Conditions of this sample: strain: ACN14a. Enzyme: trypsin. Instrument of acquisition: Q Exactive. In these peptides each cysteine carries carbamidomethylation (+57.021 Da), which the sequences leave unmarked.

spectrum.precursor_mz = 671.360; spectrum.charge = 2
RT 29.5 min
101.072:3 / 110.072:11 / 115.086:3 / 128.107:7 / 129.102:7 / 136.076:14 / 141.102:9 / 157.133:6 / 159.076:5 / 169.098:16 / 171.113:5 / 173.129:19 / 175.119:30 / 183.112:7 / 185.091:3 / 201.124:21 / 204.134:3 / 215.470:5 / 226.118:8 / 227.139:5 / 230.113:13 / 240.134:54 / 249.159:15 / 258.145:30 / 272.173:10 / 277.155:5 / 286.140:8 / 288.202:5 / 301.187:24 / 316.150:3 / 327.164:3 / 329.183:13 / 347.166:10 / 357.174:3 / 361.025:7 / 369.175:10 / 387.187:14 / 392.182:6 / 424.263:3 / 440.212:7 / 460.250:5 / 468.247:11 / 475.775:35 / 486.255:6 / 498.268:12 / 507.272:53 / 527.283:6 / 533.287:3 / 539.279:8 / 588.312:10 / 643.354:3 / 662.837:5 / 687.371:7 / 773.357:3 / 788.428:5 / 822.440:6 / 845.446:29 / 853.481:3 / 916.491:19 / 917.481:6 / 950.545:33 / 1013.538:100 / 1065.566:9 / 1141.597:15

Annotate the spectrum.
mz,ion
175.119,y1 +R
347.166,y3 +GD
460.250,y4 +I
588.312,y5 +Q
687.371,y6 +V
788.428,y7 +T
845.446,y8 +G
916.491,y9 +A
1013.538,y10 +P
507.272,y10^2+
1141.597,y12 +GA
201.124,b2 +VT
258.145,b3 +G
329.183,b4 +A
498.268,y10-H2O^2+
183.112,b2-H2O
240.134,b3-H2O
173.129,a2
301.187,a4
141.102,int. AP-CO
159.076,int. TG
169.098,int. AP
171.113,int. IG
226.118,int. GAP
230.113,int. TGA
286.140,int. IGD
327.164,int. TGAP
101.072,Imm-Q

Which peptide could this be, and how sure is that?
VTGAPAGTVQIGDR
Certainty: 0.99

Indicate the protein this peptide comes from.
DUF35 domain-containing protein (FRAAL3516, Q0RK01), residues 361 to 374.

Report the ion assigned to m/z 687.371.
At m/z 687.371: y6, corresponding to the last 6 residues (VQIGDR), charge 1+.